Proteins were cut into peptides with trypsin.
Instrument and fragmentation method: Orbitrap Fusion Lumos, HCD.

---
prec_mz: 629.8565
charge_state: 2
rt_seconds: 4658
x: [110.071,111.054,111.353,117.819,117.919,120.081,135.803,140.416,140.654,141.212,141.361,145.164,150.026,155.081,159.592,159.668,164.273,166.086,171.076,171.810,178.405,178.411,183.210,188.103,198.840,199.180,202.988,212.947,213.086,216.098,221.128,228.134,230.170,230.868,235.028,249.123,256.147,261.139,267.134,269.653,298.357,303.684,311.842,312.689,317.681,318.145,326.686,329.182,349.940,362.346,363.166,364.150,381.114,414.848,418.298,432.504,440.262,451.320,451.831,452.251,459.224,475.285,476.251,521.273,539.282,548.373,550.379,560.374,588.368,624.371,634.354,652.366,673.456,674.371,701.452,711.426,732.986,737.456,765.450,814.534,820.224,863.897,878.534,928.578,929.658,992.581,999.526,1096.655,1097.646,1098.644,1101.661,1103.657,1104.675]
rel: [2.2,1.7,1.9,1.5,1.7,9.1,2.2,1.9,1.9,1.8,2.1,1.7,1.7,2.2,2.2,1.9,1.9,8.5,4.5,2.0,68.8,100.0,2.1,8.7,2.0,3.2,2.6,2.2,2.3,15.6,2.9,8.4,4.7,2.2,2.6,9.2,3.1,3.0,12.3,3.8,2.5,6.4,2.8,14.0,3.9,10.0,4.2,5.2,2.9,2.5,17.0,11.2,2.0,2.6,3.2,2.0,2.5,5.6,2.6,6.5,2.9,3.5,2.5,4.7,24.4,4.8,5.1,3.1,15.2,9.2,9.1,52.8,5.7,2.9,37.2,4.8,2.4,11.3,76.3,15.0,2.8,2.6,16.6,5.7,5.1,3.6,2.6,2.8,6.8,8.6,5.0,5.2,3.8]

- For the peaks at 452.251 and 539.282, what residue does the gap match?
  The two peaks differ by 87.031; this matches serine (S), residue mass 87.032.

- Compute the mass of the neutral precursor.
  1257.698 Da, from (m/z − 1.00728) × 2.

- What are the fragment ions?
  120.081: imm F
166.086: y1+
249.123: y2-H2O+
267.134: y2+
329.182: INT internal
363.166: y3-H2O+
364.150: y3-NH3+
452.251: b1+
475.285: b2-CH4SO+
476.251: y4-H2O+
521.273: b2-H2O+
539.282: b2+
588.368: b3-CH4SO+
624.371: a3+
634.354: b3-H2O+
652.366: b3+
701.452: b4-CH4SO+
737.456: a4+
765.450: b4+
814.534: b5-CH4SO+
878.534: b5+
928.578: b6-CH4SO+
992.581: b6+

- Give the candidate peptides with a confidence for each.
  [TMTpro]-M[Oxidation]SLIINTF, 0.99

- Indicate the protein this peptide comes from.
  Heat shock protein HSP 90-alpha A2 (HSP90AA2P, Q14568), residues 30 to 37 (shared; other genes: 4).

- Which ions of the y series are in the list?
  y1 and y2.